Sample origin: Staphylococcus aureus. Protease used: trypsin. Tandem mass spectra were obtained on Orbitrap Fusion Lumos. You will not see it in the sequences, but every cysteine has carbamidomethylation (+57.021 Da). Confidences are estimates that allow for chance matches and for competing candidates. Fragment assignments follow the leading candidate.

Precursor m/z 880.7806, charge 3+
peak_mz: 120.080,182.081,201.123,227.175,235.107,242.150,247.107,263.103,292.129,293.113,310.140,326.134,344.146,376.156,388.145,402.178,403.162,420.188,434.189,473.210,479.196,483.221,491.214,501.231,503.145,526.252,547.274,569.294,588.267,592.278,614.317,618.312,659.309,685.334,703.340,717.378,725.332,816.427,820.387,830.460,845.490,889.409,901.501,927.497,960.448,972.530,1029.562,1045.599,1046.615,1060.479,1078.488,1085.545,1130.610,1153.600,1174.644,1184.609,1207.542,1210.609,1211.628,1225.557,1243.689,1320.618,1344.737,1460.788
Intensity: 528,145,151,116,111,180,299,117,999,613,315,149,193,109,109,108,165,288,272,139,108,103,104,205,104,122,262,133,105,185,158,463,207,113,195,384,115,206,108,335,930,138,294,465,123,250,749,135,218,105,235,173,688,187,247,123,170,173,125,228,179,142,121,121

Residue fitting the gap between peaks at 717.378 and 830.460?
The gap comes to 113.082. The residue that fits is leucine or isoleucine (L/I), residue mass 113.084.

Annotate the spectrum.
434.189: y4
547.274: y5 +L
618.312: y6 +A
717.378: y7 +V
830.460: y8 +I
901.501: y9 +A
972.530: y10 +A
1029.562: y11 +G
1130.610: y12 +T
1243.689: y13 +L
1344.737: y14 +T
292.129: b2 +QY
420.188: b3 +Q
703.340: b6 +PSV
816.427: b7 +I
1078.488: b9 +M[Oxidation]D
1225.557: b10 +F
402.178: b3-H2O
403.162: b3-NH3
685.334: b6-H2O
1060.479: b9-H2O
1207.542: b10-H2O
235.107: DF-CO internal
242.150: ALG internal
263.103: DF internal
376.156: IM[Oxidation]D internal
659.309: PSVIM[Oxidation]D internal
120.080: immonium F

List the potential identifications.
QYQPSVIM[Oxidation]DFATLTGAAIVALGDDK
Confidence: confident, 99%

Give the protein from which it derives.
Probable cytosol aminopeptidase (GAY51_03345, A0A6A9GS39), residues 357 to 381; the same sequence is also encoded elsewhere (other genes: 7).

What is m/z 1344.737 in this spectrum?
m/z 1344.737 is assigned as y14, that is, the last 14 residues (TLTGAAIVALGDDK), charge 1+.

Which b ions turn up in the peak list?
b2, b3, b6, b7, b9 and b10.